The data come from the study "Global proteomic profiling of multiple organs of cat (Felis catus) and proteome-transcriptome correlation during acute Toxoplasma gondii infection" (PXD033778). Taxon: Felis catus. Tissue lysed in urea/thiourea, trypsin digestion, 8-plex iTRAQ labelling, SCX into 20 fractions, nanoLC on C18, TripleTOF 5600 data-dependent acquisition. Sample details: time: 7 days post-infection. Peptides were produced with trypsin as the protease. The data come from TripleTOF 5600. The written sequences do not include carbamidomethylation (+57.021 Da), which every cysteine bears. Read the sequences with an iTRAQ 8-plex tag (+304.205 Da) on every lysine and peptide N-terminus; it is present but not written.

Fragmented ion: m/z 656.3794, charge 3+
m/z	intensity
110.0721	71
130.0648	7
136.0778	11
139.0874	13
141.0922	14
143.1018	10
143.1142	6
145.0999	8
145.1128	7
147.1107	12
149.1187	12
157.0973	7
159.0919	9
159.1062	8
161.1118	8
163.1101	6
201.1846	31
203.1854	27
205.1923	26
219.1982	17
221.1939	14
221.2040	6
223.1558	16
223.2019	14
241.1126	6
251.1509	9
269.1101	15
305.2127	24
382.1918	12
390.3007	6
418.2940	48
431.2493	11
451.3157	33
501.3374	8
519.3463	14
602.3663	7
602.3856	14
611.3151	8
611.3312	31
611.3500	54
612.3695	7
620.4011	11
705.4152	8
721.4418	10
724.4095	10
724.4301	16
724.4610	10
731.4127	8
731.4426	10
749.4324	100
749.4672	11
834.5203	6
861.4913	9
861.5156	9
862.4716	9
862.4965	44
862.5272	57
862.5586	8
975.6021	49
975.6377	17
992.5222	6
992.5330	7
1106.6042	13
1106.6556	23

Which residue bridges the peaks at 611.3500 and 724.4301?
Gap: 113.0801 | Match: leucine or isoleucine (L/I) | Residue mass: 113.0841

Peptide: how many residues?
Length: 11 residues.

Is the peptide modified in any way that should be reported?
No, none to report.

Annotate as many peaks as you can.
451.3157: y1, 611.3500: y2, 724.4301: y3, 861.4913: y4, 431.2493: y4^2, 992.5330: y5, 418.2940: b1, 519.3463: b2, 620.4011: b3, 749.4324: b4, 862.5272: b5, 975.6021: b6, 1106.6556: b7, 501.3374: b2-H2O, 602.3856: b3-H2O, 731.4127: b4-H2O, 390.3007: a1, 721.4418: a4, 834.5203: a5, 223.1558: internal HI-CO, 251.1509: internal HI, 382.1918: internal IMH, 110.0721: imm(H), 305.2127: whole tag

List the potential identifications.
1. LTTELIMHICK	99%

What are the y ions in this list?
y1, y2, y3, y4 and y5.